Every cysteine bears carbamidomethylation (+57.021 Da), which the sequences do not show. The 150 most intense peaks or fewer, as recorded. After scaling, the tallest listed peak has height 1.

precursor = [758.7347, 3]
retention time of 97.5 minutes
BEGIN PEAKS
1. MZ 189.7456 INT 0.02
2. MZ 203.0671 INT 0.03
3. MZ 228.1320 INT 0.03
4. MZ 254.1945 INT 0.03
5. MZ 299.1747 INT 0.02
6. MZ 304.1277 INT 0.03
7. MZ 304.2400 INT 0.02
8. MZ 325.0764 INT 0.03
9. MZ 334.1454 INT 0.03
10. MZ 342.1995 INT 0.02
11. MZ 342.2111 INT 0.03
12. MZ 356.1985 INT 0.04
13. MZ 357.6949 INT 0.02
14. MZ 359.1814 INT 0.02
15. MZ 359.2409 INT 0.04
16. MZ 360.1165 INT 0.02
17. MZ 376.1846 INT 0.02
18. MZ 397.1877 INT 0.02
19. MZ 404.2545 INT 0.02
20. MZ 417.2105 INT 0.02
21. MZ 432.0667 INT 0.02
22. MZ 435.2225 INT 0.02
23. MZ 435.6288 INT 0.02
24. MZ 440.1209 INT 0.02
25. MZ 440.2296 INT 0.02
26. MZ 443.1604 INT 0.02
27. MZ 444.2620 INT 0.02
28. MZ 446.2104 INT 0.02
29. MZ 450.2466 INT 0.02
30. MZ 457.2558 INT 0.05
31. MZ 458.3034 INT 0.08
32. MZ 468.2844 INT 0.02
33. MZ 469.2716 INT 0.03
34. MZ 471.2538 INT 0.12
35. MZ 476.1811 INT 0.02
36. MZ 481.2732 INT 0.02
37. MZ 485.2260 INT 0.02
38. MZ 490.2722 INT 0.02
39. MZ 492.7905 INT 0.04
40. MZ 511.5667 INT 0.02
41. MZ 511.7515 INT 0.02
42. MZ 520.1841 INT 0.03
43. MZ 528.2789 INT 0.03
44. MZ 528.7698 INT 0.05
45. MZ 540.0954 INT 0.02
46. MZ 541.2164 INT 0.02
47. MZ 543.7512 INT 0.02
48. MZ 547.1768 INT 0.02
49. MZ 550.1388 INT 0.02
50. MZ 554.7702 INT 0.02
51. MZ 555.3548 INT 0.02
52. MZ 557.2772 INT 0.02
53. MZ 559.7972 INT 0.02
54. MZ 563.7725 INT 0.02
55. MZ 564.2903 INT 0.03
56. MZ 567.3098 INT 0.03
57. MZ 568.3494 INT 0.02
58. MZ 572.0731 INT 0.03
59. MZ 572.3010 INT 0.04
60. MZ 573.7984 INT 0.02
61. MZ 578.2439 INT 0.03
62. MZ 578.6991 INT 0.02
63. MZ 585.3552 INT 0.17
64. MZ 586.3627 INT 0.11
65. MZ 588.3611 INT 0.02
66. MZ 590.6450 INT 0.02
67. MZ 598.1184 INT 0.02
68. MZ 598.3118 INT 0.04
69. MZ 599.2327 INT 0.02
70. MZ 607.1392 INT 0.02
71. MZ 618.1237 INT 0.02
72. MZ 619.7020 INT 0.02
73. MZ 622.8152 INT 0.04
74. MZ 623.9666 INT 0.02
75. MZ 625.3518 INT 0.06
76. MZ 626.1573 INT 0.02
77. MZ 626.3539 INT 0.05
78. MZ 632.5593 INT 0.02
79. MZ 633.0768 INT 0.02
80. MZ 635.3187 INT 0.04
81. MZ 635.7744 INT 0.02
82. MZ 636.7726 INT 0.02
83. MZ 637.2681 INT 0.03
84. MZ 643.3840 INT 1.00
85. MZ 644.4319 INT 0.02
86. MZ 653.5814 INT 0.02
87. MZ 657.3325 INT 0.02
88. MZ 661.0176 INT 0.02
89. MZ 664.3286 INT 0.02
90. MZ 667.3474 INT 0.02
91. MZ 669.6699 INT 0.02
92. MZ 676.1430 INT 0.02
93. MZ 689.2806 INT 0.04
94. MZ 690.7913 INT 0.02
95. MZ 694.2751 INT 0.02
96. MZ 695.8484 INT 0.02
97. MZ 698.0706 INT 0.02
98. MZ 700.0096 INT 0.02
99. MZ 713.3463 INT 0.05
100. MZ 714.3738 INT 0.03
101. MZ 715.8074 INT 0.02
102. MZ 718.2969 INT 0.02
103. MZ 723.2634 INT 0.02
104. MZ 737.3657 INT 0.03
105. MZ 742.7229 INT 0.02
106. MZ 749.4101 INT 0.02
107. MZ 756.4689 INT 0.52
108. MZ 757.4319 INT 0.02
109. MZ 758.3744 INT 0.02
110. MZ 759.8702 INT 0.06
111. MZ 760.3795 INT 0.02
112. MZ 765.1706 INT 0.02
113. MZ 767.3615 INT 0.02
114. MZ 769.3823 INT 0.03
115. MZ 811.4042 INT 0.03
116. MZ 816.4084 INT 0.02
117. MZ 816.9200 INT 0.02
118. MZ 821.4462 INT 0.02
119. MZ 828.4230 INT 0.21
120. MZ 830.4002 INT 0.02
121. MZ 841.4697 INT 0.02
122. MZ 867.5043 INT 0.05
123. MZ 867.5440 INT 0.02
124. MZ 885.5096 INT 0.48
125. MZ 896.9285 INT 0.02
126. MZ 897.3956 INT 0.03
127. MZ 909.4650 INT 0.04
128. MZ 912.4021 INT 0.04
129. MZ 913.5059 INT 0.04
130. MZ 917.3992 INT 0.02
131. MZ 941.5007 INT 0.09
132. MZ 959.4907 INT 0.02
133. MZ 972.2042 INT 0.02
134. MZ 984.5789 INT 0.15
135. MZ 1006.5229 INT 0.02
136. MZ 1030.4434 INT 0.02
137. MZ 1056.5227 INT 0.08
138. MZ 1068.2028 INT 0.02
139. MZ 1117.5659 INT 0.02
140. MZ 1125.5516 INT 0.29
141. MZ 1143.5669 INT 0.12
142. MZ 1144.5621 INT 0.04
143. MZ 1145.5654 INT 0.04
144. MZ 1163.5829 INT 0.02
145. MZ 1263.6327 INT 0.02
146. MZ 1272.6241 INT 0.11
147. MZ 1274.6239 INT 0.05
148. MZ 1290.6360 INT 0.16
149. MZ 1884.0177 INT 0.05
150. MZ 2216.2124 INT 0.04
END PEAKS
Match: FPVQLENIDSFVELGQVALR, 98%
Theoretical neutral mass: 2273.2056 Da | Error: -10.2 ppm | Cleavages seen: 11 of 19 | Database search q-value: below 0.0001 | Organism: Bos taurus | Precursor neutral mass: 2273.182 Da
Peak identities:
internal DS: 203.0671
internal VQ: 228.1320
internal VEL: 342.1995
y3-NH3: 342.2111
y3: 359.2409
internal FVE: 376.1846
y4: 458.3034
y9++: 492.7905
internal PVQLE: 567.3098
y6: 643.3840
y12++: 667.3474
b6: 714.3738
y7: 756.4689
b7-NH3: 811.4042
b7: 828.4230
y8-H2O: 867.5043
y8: 885.5096
a8: 913.5059
b8: 941.5007
y9: 984.5789
y18-H2O++: 1006.5229
b9: 1056.5227
b10-H2O: 1125.5516
b10: 1143.5669
b10 iso1: 1144.5621
b10 iso2: 1145.5654
b11-H2O: 1272.6241
b11: 1290.6360

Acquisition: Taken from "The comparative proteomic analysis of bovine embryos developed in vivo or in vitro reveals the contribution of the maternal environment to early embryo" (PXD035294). The sample material stems from Bos taurus. Digestion enzyme: trypsin. The peptides were measured on timsTOF.